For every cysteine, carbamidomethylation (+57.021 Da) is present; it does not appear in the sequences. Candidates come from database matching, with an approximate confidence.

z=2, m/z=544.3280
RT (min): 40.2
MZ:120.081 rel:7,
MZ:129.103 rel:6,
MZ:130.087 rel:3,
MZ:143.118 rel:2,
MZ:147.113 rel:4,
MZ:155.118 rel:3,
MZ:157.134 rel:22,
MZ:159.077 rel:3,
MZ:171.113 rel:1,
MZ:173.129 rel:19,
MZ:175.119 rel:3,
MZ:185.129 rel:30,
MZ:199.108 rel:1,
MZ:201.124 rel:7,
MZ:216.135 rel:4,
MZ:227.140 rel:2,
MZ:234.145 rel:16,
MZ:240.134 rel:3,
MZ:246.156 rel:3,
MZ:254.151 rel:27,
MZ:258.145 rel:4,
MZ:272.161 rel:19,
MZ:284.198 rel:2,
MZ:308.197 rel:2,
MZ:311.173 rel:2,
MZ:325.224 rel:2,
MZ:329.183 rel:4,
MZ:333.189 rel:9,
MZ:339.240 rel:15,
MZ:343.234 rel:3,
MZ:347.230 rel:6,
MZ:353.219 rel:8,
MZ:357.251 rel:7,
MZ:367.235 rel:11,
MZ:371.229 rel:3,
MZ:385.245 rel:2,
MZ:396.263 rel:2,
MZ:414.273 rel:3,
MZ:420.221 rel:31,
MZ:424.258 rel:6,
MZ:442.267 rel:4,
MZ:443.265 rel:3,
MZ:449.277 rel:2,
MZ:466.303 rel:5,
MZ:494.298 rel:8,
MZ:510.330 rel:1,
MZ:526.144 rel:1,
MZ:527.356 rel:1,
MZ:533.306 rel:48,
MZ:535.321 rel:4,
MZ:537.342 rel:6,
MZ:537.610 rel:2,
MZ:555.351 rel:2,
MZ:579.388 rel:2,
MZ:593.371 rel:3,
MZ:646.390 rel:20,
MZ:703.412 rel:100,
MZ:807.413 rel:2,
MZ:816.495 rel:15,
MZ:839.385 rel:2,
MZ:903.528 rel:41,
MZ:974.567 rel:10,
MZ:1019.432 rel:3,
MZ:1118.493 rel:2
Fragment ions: 175.119 y1 | 246.156 y2 | 333.189 y3 | 420.221 y4 | 533.306 y5 | 646.390 y6 | 703.412 y7 | 816.495 y8 | 903.528 y9 | 974.567 y10 | 185.129 b2 | 272.161 b3 | 385.245 b4 | 442.267 b5 | 555.351 b6 | 443.265 y9-H2O^2 | 254.151 b3-H2O | 367.235 b4-H2O | 424.258 b5-H2O | 537.342 b6-H2O | 157.134 a2 | 357.251 a4 | 414.273 a5 | 527.356 a6 | 535.321 p-H2O^2 | 143.118 internal IG-CO | 159.077 internal AS | 171.113 internal IG | 173.129 internal SI-CO | 201.124 internal SI | 240.134 internal SIG-H2O | 258.145 internal SIG | 284.198 internal IGI | 329.183 internal ASIG | 371.229 internal SIGI
Best match: IASIGILSSAR
Confidence: confident, 99%
Could also be: n/a
Modifications: none | Monoisotopic mass: 1086.6397 Da | Cleavages seen: 10 of 10 | Source protein: ATPase PAAT (PAAT, Q9H8K7) | Protein's organism: Homo sapiens

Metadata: organism=Homo sapiens. Method used for fragmentation: HCD.